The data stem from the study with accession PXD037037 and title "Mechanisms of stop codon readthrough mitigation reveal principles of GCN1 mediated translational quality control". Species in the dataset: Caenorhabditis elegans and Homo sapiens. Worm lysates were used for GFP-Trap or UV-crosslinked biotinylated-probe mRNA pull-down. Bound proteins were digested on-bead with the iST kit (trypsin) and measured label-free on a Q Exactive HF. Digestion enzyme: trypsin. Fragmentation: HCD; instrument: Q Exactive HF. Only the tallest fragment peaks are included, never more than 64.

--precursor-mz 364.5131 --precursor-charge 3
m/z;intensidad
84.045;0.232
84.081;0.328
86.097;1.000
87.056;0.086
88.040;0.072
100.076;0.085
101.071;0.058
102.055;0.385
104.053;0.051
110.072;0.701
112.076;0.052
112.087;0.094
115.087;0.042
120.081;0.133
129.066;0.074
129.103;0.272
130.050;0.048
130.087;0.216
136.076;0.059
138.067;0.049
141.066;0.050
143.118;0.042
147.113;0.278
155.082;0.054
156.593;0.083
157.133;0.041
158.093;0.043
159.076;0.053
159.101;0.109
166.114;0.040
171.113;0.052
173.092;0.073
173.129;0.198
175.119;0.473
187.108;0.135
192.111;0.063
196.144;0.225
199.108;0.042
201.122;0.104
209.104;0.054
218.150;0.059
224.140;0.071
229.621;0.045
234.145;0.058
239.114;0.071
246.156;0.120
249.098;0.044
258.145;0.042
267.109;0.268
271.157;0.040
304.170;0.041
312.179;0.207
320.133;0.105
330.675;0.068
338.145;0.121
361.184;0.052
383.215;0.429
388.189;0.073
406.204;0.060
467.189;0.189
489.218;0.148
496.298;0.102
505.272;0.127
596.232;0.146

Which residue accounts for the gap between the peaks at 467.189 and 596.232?
The interval measures 129.043 and matches glutamate (E), residue mass 129.043.

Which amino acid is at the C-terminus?
Residue: arginine (R).

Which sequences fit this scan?
HEAEELAHR (confidence 0.99)

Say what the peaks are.
175.119 → y1
312.179 → y2
156.593 → y2++
383.215 → y3
192.111 → y3++
496.298 → y4
267.109 → b2
338.145 → b3
467.189 → b4
596.232 → b5
158.093 → y1-NH3
304.170 → y5-H2O++
249.098 → b2-H2O
320.133 → b3-H2O
239.114 → a2
209.104 → AH internal
84.045 → immonium E-H2O
86.097 → immonium L/I
102.055 → immonium E
110.072 → immonium H
112.087 → immonium R-NH3

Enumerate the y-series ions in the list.
y1, y2, y3 and y4.

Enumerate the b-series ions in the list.
b2, b3, b4 and b5.

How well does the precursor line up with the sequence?
The calculated m/z is 364.5125, so the error is +1.7 ppm.

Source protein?
GTP binding protein (ras-1, G5EBK8, Caenorhabditis elegans), residues 143 to 151.